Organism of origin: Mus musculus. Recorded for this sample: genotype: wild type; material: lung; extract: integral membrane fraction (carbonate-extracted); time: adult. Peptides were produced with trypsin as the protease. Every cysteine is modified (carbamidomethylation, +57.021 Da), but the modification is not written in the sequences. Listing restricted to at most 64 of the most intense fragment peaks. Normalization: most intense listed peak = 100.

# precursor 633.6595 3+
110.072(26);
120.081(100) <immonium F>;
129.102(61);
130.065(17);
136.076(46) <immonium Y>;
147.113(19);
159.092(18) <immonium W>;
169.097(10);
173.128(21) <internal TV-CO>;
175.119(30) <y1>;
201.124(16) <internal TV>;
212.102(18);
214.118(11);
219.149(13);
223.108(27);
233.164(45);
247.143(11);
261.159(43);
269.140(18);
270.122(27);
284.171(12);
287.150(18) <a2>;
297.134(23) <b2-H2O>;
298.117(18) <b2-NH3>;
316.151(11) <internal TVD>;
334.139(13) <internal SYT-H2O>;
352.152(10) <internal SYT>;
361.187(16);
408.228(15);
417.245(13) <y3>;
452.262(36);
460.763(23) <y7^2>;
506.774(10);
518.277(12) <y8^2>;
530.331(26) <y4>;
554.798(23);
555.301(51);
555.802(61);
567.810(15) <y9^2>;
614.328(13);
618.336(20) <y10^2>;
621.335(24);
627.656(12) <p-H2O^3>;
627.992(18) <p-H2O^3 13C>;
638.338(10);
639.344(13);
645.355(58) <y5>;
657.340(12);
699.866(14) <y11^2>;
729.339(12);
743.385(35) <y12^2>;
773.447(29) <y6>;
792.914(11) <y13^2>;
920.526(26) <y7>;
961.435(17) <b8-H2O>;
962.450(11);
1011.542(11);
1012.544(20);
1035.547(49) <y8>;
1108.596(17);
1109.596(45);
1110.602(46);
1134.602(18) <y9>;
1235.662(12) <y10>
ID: QWVSYTVDFKDILER - 99%
Calculated monoisotopic mass: 1897.9574 Da; Observed mass: 1897.957 Da